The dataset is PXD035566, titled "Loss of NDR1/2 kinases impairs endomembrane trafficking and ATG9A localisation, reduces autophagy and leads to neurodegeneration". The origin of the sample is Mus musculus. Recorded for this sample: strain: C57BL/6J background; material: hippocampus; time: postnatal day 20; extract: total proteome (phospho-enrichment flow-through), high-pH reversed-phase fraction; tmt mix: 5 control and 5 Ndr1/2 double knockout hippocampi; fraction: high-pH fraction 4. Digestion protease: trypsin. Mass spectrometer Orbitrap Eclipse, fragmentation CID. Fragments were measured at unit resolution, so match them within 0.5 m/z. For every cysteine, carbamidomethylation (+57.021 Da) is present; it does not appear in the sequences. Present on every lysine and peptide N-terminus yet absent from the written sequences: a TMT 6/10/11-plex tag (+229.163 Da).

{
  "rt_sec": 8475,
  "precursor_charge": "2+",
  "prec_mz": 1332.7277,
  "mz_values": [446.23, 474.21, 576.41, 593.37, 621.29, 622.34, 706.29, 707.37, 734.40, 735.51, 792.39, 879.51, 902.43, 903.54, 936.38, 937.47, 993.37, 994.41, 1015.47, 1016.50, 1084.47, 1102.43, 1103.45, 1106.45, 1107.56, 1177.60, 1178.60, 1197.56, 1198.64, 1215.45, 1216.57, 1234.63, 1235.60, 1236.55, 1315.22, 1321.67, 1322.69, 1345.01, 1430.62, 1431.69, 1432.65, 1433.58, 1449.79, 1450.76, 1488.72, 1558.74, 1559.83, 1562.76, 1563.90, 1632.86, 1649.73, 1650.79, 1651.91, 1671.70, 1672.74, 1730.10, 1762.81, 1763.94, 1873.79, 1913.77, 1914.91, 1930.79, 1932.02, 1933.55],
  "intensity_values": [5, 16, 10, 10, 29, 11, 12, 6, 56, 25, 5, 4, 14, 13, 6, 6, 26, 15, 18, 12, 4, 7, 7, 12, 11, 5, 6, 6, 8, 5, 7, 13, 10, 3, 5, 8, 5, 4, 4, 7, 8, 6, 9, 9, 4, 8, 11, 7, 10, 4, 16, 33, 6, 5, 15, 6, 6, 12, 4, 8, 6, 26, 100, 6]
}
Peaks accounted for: 576.41 y3 +SLK, 792.39 y5 +SE, 879.51 y6 +S, 936.38 y7 +G, 993.37 y8 +G, 1106.45 y9 +L, 1177.60 y10 +A, 1234.63 y11 +G, 1321.67 y12 +S, 1449.79 y13 +Q, 1562.76 y14 +L, 1649.73 y15 +S, 1762.81 y16 +L, 1930.79 y18 +PA, 474.21 b2 +DE, 621.29 b3 +F, 734.40 b4 +L, 902.43 b6 +PA, 1015.47 b7 +L, 1102.43 b8 +S, 1215.45 b9 +L, 1430.62 b11 +QS, 1558.74 b13 +GA, 1671.70 b14 +L, 1216.57 y11-H2O, 1431.69 y13-H2O, 1432.65 y13-NH3, 1632.86 y15-NH3, 1084.47 b8-H2O, 1197.56 b9-H2O, 1198.64 b9-NH3, 446.23 a2, 593.37 a3, 706.29 a4, 1932.02 a18, 622.34 b3 13C, 735.51 b4 13C, 994.41 y8 13C, 1016.50 b7 13C, 1107.56 y9 13C, 1235.60 y11 13C, 1322.69 y12 13C, 1433.58 y13-NH3 13C, 1450.76 y13 13C
Proposed peptide: DEFLPALSLQSGALGGSSESLK
Confidence: 0.99
Other possibilities: nothing close
Elemental formula: C112[13C]8H196N26[15N]2O39; Intensity explained: 78%; Bonds covered: 16 of 21; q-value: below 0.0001; Measured neutral mass: 2663.441 Da; Order not shown by the fragments: D1-E2, P5-A6, S18-E19, S20-K22